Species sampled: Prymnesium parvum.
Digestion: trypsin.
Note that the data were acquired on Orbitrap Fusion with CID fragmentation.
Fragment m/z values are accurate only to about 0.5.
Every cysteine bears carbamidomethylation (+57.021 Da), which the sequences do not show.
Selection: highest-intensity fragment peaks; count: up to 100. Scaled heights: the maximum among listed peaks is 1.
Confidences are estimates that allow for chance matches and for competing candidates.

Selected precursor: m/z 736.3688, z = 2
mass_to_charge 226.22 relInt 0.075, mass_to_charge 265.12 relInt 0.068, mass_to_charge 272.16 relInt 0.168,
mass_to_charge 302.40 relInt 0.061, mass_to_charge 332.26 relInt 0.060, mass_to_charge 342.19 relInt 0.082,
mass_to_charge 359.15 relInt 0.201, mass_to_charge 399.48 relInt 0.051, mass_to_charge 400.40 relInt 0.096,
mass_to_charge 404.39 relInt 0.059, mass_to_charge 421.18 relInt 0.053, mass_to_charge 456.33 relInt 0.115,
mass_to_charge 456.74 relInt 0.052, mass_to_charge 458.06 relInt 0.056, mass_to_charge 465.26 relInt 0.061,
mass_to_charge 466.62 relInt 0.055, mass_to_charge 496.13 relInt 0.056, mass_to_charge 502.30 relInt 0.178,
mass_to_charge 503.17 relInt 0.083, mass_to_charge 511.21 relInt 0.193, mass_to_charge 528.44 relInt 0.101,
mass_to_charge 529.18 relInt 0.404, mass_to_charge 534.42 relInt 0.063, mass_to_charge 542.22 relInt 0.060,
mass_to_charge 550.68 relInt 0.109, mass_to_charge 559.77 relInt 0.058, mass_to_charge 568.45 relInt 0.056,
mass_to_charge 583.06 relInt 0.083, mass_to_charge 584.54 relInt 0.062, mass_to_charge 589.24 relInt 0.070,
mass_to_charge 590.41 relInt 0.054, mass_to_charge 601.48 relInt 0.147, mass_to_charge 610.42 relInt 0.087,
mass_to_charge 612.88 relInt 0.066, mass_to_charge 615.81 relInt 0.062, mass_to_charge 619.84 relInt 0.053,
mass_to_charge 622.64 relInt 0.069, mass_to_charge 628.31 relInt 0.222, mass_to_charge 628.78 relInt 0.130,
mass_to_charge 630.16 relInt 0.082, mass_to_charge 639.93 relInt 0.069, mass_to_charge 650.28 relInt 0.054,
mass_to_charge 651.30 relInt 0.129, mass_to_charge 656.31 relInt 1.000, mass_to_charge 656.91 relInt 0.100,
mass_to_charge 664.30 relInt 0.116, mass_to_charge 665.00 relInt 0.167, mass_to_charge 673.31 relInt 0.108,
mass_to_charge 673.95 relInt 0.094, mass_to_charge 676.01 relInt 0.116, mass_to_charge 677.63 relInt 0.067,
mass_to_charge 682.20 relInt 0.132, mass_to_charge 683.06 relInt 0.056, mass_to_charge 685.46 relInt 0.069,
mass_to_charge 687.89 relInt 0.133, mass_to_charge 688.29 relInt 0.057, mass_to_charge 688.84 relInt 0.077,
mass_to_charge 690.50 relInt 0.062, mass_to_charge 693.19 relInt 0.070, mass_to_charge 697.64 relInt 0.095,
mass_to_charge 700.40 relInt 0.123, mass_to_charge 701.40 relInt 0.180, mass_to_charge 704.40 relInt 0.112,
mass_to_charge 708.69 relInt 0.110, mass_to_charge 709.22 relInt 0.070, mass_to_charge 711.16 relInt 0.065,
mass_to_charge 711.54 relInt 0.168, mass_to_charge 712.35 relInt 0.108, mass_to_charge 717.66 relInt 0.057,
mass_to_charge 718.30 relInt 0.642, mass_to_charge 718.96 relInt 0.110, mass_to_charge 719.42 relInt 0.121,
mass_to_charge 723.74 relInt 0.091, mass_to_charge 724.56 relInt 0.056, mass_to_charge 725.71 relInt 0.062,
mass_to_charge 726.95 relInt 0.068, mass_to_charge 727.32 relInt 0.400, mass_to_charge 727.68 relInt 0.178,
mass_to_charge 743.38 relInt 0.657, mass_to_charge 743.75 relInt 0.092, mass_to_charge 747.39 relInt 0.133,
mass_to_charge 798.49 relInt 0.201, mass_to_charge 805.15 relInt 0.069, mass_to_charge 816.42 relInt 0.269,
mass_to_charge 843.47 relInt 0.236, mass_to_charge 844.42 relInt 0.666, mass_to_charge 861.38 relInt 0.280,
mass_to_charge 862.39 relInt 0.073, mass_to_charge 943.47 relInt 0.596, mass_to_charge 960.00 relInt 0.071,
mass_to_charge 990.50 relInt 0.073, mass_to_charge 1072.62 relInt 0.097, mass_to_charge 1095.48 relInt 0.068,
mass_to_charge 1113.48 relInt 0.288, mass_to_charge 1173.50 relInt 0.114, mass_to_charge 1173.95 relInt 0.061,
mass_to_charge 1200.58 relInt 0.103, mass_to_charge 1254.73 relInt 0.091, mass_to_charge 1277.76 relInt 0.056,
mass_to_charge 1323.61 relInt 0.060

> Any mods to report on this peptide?
No, none to report.

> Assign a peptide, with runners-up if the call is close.
AVQTEVTSPAESPR (confidence 99%)

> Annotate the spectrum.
[(272.16, "y2"), (342.19, "y3-NH3"), (359.15, "y3"), (511.21, "b5-H2O"), (529.18, "b5"), (542.22, "y5-NH3"), (628.31, "b6"), (651.30, "y12²⁺"), (656.31, "y6"), (727.32, "prec-H2O²⁺"), (743.38, "y7"), (816.42, "b8"), (844.42, "y8"), (943.47, "y9"), (1072.62, "y10"), (1095.48, "b11-H2O"), (1113.48, "b11"), (1173.50, "y11"), (1200.58, "b12")]

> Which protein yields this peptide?
Tim44-like domain-containing protein (AB1Y20_002480, A0AB34JBT2), residues 33 to 46.

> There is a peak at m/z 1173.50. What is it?
m/z 1173.50 represents y11, namely the last 11 residues (TEVTSPAESPR), charge 1+.

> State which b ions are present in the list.
b5, b6, b8, b11 and b12.

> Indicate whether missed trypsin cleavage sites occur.
Missed cleavages: none.